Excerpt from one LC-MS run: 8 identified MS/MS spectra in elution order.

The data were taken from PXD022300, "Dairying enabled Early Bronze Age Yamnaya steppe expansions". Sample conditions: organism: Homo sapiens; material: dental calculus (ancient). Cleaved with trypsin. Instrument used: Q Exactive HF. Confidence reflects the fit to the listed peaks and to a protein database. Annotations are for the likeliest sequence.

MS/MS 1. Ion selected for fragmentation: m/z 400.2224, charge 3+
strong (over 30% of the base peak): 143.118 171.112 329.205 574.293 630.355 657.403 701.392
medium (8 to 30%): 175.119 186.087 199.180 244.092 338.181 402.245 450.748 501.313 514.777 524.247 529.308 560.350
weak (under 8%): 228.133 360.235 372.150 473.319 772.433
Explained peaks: 143.118 -> a2, 657.403 -> y6, 329.205 -> y6^2, 171.112 -> b2, 338.181 -> b5-H2O, 244.092 -> internal-GAD, 186.087 -> internal-GAG, 524.247 -> b7-H2O, 560.350 -> y5, 514.777 -> y11^2, 450.748 -> y9^2, 772.433 -> y7, 228.133 -> b3, 473.319 -> y4, 360.235 -> y3
First choice: GLGAGADPSIGRK (very strong, 99%)

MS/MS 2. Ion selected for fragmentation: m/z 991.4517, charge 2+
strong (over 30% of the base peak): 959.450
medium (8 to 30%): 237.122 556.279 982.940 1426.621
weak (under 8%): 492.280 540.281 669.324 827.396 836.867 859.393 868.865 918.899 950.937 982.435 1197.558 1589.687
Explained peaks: 959.450 -> p-CH4SO^2, 1426.621 -> b12, 556.279 -> y4, 982.940 -> p-NH3^2, 237.122 -> a2, 1589.687 -> b13, 859.393 -> y14^2, 492.280 -> y4-CH4SO, 1197.558 -> b10, 868.865 -> b14^2, 669.324 -> b5, 827.396 -> y14-CH4SO^2, 540.281 -> b4
First choice: TYKFEGEARDNDYM(ox)VK (strong, 90%)

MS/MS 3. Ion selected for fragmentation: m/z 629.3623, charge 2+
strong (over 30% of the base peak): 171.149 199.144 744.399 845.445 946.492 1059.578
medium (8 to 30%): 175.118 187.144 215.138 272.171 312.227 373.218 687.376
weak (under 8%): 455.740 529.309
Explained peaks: 199.144 -> b2, 946.492 -> y10, 845.445 -> y9, 744.399 -> y8, 171.149 -> a2, 1059.578 -> y11, 687.376 -> y7, 312.227 -> b3, 215.138 -> internal-LT, 373.218 -> y3, 272.171 -> y2, 175.118 -> y1, 187.144 -> internal-LT-CO, 529.309 -> y5
First choice: VVLTTGGTGVTPR (very strong, 99%)

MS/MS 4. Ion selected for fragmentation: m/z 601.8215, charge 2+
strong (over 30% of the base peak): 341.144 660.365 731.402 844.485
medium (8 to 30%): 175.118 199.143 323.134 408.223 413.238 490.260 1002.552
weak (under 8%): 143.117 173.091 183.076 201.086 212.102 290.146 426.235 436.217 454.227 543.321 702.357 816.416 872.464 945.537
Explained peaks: 731.402 -> y7, 660.365 -> y6, 341.144 -> b4-H2O, 844.485 -> y8, 175.118 -> y1, 1002.552 -> y10, 490.260 -> y4, 454.227 -> b5-H2O, 173.091 -> a2, 183.076 -> b2-H2O, 201.086 -> b2, 945.537 -> y9, 290.146 -> y2
First choice: EAGTIAGLTVDR (very strong, 99%)

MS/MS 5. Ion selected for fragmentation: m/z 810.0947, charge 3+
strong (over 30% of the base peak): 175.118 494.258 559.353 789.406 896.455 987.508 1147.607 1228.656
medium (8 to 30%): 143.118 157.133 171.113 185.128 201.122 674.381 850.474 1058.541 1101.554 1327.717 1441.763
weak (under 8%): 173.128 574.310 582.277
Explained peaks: 987.508 -> y9, 175.118 -> y1, 1228.656 -> b12, 559.353 -> y5, 789.406 -> y7, 494.258 -> y9^2, 157.133 -> a2, 674.381 -> y6, 1101.554 -> y10, 185.128 -> b2, 1058.541 -> b10, 1327.717 -> b13, 171.113 -> internal-LG, 143.118 -> internal-LG-CO, 1441.763 -> b14
First choice: AITTAIRESDLGVNPTDDGTIIR (strong, 90%)

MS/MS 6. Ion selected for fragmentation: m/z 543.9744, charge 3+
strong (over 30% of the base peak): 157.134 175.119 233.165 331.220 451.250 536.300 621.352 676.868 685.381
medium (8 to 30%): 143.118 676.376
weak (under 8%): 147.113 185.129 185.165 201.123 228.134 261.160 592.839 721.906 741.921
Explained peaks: 685.381 -> y13^2, 233.165 -> a2, 621.352 -> y12^2, 676.868 -> y13-NH3^2, 175.119 -> y1, 331.220 -> y2, 536.300 -> y10^2, 157.134 -> internal-LA-CO, 451.250 -> y8^2, 676.376 -> y13-H2O^2, 261.160 -> b2, 741.921 -> y14^2, 228.134 -> internal-GLG, 185.129 -> internal-LA, 592.839 -> y11^2
First choice: FIQGLGLAGVEVDRR (very strong, 99%)

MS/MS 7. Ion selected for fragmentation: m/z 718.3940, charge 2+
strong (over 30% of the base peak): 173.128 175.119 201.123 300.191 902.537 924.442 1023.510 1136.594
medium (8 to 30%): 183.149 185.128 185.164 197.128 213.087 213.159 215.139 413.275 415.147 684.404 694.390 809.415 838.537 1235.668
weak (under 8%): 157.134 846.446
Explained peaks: 924.442 -> y8, 201.123 -> b2, 1023.510 -> y9, 300.191 -> b3, 173.128 -> a2, 175.119 -> y1, 1136.594 -> y10, 213.159 -> internal-VL, 185.164 -> internal-VL-CO, 694.390 -> y6, 809.415 -> y7, 1235.668 -> y11, 413.275 -> b4
First choice: TVVLVDDVLYSGR (very strong, 99%)

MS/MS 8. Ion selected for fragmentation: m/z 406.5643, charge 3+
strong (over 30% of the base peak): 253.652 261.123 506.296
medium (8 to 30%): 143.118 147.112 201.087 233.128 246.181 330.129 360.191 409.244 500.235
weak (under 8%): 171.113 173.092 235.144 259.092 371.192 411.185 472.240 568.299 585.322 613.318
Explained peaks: 506.296 -> y4, 261.123 -> internal-PY, 253.652 -> y4^2, 246.181 -> y2, 233.128 -> internal-PY-CO, 143.118 -> a2, 360.191 -> internal-VPY, 201.087 -> internal-AE, 330.129 -> internal-AEE, 500.235 -> b5, 409.244 -> y3, 147.112 -> y1, 171.113 -> b2, 173.092 -> internal-AE-CO, 585.322 -> a6, 613.318 -> b6, 371.192 -> b4, 472.240 -> a5, 259.092 -> internal-EE
First choice: GLAEELVPYVK (very strong, 99%)